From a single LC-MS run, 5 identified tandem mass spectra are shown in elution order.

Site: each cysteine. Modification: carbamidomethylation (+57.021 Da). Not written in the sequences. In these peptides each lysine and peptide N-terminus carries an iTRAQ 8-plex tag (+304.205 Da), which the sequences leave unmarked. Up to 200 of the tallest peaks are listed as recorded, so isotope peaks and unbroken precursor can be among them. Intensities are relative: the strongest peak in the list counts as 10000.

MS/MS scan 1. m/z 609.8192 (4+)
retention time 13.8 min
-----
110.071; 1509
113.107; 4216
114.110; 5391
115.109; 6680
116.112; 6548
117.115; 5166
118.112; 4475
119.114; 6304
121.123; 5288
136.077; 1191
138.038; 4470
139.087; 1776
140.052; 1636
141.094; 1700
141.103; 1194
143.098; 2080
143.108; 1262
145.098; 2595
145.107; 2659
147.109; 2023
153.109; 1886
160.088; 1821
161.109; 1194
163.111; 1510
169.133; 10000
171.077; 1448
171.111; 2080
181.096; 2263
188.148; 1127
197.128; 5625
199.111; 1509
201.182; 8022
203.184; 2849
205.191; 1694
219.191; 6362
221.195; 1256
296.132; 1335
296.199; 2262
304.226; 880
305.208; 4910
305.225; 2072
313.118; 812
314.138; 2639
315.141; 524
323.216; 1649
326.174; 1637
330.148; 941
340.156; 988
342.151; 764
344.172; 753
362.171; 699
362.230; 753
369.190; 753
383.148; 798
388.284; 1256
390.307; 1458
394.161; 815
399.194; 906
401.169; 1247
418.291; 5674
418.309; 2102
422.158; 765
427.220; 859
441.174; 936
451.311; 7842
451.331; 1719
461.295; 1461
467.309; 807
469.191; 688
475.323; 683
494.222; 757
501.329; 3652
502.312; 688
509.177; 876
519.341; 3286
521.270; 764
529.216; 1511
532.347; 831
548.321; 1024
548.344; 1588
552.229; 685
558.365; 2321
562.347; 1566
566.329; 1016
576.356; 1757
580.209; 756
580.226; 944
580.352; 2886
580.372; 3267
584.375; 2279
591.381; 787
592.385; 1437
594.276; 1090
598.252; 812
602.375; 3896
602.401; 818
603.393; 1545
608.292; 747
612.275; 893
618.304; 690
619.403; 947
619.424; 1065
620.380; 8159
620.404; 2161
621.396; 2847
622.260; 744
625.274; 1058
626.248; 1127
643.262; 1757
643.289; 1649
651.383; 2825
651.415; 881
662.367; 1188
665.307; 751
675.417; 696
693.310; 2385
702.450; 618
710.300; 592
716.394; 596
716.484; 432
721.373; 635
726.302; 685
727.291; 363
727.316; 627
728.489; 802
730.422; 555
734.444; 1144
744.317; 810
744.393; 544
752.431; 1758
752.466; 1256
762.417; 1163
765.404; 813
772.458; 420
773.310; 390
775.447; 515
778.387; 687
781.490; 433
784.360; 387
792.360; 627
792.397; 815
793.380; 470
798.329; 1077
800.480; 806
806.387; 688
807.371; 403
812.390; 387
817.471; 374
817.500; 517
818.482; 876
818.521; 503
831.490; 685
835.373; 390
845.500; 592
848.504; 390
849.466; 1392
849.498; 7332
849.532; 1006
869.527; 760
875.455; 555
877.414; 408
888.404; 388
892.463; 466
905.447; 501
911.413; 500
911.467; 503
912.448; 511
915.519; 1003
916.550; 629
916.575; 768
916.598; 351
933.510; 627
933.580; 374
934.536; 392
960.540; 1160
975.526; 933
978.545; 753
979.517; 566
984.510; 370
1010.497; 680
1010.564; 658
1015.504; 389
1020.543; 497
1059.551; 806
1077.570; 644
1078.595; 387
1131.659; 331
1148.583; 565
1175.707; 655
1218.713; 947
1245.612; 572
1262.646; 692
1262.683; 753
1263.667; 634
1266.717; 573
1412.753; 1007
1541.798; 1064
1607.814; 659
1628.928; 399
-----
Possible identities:
* LTTPTDSGANPVEPTAEK, probability 90%
Calculated monoisotopic mass: 2435.3005 Da | Bonds covered: 15 of 17 | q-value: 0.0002 | Source protein: RanBD1 domain-containing protein (Ahy_A07g037366, A0A445CIJ3)
Peak annotations:
113.107 tag reporter
114.110 tag reporter
115.109 tag reporter
116.112 tag reporter
117.115 tag reporter
118.112 tag reporter
119.114 tag reporter
121.123 tag reporter
305.208 tag ion
340.156 internal-GANP
390.307 a1
418.291 b1
451.311 y1
501.329 b2-18
519.341 b2
529.216 internal-PTDSGA
562.347 y2-18
580.352 y2
592.385 a3
602.375 b3-18
620.380 b3
651.383 y3
734.444 y4-18
752.431 y4
800.480 b5-18
818.482 b5
831.490 y5-18
849.498 y5
915.519 b6-18
933.510 b6
960.540 y6-18
978.545 y6
1020.543 b7
1059.551 b8-18
1077.570 b8
1148.583 b9
1245.612 b10-17
1262.646 b10

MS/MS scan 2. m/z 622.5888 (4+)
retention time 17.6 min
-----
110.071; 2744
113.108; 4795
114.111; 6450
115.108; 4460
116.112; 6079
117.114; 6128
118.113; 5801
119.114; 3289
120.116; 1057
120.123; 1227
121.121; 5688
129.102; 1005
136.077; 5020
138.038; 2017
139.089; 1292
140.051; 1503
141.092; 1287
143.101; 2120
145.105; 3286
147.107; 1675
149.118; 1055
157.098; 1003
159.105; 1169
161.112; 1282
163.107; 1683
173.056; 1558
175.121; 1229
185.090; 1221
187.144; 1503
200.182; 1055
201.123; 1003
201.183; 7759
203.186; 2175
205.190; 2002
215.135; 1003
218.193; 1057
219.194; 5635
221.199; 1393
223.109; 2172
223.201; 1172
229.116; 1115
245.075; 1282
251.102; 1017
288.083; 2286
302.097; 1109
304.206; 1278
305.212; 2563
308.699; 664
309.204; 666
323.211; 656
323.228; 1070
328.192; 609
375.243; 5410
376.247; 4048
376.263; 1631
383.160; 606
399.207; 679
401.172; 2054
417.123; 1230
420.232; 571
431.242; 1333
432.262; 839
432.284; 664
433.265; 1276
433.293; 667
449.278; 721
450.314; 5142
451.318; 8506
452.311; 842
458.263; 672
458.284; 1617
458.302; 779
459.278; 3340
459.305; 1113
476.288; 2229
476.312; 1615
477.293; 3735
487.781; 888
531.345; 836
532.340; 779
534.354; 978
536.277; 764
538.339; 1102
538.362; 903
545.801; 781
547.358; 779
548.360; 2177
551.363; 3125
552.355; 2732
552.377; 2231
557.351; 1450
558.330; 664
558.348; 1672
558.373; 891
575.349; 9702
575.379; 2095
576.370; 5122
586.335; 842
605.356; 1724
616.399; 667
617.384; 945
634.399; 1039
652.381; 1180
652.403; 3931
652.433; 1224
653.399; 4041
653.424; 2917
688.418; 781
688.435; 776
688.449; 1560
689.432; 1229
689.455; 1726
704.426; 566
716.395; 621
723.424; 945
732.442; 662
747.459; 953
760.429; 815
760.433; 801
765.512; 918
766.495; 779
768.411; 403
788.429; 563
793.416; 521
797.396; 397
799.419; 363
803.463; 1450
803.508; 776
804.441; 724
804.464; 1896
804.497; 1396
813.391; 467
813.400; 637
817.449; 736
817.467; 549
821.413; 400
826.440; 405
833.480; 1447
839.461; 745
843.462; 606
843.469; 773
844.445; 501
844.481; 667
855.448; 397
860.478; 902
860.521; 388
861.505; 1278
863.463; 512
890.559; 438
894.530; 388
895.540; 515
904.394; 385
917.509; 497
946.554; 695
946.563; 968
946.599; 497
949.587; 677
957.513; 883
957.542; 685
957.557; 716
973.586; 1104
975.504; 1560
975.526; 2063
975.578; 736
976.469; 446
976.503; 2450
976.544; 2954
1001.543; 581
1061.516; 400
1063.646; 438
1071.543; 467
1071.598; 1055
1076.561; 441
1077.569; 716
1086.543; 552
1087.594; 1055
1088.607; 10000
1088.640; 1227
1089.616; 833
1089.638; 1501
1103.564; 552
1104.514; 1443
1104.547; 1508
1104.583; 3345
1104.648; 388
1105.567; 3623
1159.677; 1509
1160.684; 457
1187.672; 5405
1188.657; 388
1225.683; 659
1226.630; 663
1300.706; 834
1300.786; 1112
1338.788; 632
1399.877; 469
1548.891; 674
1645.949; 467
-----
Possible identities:
* RNGQTLNVLVSYDANSK, probability 99%
Calculated monoisotopic mass: 2486.3703 Da | Bonds covered: 11 of 16 | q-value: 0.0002
Peak annotations:
113.108 tag reporter
114.111 tag reporter
115.108 tag reporter
116.112 tag reporter
117.114 tag reporter
118.113 tag reporter
119.114 tag reporter
120.116 tag reporter
121.121 tag reporter
136.077 Imm-Y
305.212 tag ion
431.242 b5^2+
451.318 y1
487.781 b6^2+
538.339 y2
547.358 a2
557.351 b2-18
558.330 b2-17
575.349 b2
652.403 y3
723.424 y4
732.442 a4
760.433 b4
821.413 y5-17
843.469 b5-18
844.445 b5-17
957.542 b6-17
975.526 b15^2+
1071.598 b7-17
1088.607 b7
1089.616 b7 isotope
1159.677 a8
1160.684 a8 isotope
1187.672 b8
1300.706 y9
1300.786 b9

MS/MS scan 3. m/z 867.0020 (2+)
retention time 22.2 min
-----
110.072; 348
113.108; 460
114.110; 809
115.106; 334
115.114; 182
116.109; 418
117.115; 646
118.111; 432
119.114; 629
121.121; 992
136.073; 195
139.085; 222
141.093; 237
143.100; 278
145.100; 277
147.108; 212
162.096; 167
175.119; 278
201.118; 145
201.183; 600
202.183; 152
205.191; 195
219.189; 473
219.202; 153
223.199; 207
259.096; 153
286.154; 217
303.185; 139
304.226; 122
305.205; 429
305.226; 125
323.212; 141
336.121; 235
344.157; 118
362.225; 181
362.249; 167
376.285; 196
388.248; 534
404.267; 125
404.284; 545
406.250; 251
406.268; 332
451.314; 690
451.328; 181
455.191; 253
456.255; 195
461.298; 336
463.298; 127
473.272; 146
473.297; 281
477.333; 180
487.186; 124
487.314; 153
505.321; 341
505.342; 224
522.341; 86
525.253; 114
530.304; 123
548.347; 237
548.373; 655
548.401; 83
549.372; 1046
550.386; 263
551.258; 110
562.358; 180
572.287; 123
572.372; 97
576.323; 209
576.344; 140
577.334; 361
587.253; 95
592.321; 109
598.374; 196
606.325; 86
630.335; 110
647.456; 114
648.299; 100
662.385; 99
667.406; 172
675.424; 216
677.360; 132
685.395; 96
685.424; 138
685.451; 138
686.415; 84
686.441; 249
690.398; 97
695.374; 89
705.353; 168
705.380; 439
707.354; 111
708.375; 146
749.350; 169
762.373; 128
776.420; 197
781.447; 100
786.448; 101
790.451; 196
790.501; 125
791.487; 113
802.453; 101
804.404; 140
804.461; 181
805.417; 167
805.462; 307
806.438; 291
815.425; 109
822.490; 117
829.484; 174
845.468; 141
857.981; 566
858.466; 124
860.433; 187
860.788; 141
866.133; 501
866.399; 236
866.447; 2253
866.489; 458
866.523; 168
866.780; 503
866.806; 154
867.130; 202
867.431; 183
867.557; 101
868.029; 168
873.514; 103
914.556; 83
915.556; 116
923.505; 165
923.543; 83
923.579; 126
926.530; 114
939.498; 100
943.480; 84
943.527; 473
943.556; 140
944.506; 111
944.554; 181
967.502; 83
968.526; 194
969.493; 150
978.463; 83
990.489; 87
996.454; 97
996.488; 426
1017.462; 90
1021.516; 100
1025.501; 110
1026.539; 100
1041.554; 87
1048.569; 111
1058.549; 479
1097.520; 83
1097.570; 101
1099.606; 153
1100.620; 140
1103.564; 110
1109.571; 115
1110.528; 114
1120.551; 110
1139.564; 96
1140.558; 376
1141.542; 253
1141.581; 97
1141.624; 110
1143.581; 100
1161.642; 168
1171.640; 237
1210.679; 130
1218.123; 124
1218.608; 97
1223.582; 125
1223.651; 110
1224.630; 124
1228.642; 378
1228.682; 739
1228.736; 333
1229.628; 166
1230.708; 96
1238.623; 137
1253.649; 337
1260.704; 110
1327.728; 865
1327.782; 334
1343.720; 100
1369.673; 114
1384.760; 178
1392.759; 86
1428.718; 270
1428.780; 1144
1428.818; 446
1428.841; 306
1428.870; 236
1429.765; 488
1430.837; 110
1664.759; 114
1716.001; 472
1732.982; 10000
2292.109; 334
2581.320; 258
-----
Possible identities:
* TVGLDNSGLVGLQR, probability 99%
Calculated monoisotopic mass: 1731.9786 Da | Bonds covered: 10 of 13 | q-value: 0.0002 | Source protein: t-SNARE coiled-coil homology domain-containing protein (Ahy_A01g004673, A0A445EWR8)
Peak annotations:
113.108 tag reporter
114.110 tag reporter
115.106 tag reporter
115.114 tag reporter
116.109 tag reporter
117.115 tag reporter
118.111 tag reporter
119.114 tag reporter
121.121 tag reporter
175.119 y1
286.154 y2-17
406.250 y8-18^2+
456.255 y4-17
473.272 y4
477.333 a2
487.314 b2-18
505.321 b2
562.358 b3
606.325 y12-17^2+
675.424 b4
685.424 y6
790.451 b5
829.484 y8
857.981 p-18^2+
858.466 p-17^2+
943.527 y9
1048.569 b8
1058.549 y10
1161.642 b9
1171.640 y11
1228.682 y12
1260.704 b10
1327.728 y13
1732.982 p

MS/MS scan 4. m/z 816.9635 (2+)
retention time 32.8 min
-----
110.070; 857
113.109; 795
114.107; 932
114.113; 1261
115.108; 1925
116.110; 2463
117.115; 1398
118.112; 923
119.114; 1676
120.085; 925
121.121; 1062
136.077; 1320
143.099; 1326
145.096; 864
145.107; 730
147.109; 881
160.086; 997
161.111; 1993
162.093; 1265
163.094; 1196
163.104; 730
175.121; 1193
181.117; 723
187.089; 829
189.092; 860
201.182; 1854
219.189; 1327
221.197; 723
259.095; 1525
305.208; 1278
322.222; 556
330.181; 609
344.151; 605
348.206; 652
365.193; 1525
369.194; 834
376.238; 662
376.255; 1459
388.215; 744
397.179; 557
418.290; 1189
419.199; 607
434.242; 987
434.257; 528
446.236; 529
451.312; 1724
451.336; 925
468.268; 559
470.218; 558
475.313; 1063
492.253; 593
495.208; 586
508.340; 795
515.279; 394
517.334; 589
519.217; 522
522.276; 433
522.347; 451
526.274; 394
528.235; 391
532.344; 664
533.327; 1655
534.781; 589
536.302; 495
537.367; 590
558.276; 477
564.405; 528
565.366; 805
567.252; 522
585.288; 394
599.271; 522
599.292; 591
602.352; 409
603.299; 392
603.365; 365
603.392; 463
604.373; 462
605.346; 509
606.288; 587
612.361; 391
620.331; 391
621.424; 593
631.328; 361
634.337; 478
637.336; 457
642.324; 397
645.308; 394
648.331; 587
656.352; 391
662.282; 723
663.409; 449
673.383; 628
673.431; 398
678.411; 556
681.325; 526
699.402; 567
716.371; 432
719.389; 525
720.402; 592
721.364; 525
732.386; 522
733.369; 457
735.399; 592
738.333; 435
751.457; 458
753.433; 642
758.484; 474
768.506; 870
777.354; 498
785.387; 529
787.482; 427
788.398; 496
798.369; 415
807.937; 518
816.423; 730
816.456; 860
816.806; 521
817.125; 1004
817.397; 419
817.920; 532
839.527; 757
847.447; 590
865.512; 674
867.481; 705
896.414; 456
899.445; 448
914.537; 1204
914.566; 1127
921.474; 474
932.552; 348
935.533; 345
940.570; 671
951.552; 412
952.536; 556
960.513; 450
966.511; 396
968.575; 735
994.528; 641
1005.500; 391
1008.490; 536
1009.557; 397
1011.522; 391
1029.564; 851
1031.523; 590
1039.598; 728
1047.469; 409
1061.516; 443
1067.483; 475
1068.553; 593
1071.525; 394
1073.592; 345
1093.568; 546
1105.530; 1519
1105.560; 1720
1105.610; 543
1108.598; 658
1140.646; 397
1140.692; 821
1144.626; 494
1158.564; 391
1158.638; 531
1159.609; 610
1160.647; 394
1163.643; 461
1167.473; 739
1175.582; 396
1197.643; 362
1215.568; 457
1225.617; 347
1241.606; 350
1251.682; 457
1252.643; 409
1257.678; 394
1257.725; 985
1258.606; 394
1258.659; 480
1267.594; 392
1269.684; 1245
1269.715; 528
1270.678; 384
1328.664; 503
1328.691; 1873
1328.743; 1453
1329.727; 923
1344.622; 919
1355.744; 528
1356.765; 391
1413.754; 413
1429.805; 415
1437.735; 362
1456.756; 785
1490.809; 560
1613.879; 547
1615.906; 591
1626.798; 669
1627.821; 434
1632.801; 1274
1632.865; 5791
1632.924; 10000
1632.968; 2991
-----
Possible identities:
* AVEDQLALLSGGR, probability 90%
Calculated monoisotopic mass: 1631.9149 Da | Bonds covered: 10 of 12 | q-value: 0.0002
Peak annotations:
113.109 tag reporter
114.107 tag reporter
114.113 tag reporter
115.108 tag reporter
116.110 tag reporter
117.115 tag reporter
118.112 tag reporter
119.114 tag reporter
121.121 tag reporter
175.121 y1
376.255 b1
475.313 b2
515.279 y10^2+
602.352 y6
620.331 y12-18^2+
719.389 b4
847.447 b5
914.537 y9
960.513 b6
1029.564 y10
1144.626 b8
1257.678 y12
1257.725 b9
1632.924 p

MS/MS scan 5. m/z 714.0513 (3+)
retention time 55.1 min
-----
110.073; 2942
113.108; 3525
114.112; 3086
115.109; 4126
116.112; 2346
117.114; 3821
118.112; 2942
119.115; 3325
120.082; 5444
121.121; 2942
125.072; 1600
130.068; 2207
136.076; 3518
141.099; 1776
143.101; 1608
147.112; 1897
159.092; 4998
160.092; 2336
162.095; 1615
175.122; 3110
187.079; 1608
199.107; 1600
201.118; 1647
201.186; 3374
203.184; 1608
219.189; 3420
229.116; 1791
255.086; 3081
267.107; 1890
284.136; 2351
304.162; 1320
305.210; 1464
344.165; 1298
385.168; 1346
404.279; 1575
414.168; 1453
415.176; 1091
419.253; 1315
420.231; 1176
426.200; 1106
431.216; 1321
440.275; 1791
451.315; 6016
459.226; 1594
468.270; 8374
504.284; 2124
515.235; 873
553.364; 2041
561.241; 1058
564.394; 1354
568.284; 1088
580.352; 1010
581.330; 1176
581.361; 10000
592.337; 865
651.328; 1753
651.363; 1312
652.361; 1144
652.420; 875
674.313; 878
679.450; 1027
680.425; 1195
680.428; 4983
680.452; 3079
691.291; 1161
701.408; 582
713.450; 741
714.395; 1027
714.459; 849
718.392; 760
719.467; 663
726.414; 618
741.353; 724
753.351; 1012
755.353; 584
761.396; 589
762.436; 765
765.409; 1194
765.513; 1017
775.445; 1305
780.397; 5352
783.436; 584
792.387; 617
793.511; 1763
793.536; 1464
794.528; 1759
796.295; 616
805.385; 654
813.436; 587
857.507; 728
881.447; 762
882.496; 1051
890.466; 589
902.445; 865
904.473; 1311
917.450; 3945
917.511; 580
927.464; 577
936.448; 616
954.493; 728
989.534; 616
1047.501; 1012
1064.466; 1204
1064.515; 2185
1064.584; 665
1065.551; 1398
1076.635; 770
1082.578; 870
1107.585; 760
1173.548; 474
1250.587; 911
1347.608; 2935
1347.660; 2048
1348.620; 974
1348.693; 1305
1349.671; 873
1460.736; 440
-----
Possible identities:
* YLVLPWFHEFTVER, probability 99%
Calculated monoisotopic mass: 2139.1460 Da | Bonds covered: 11 of 13 | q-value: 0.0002 | Source protein: tyrosine--tRNA ligase (Ahy_A02g005636, A0A445E7G1)
Peak annotations:
110.073 Imm-H
113.108 tag reporter
114.112 tag reporter
115.109 tag reporter
116.112 tag reporter
117.114 tag reporter
118.112 tag reporter
119.115 tag reporter
121.121 tag reporter
136.076 Imm-Y
159.092 Imm-W
175.122 y1
304.162 y2
305.210 tag ion
440.275 a1
459.226 y7^2+
468.270 b1
504.284 y4
553.364 a2
581.361 b2
680.428 b3
765.513 a4
780.397 y6
793.511 b4
917.450 y7
1047.501 y8-17
1064.515 y8
1076.635 b6
1250.587 y9
1347.660 y10
1460.736 y11

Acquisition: The sample material stems from Arachis hypogaea. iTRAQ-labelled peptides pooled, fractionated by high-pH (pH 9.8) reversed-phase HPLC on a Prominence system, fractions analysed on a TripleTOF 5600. Sample details: run type: fraction series; material: shell; extract: high-pH reversed-phase peptide fraction; itraq channels: mixed treatment conditions. Digestion of the proteins employed trypsin. Spectra from TripleTOF 5600.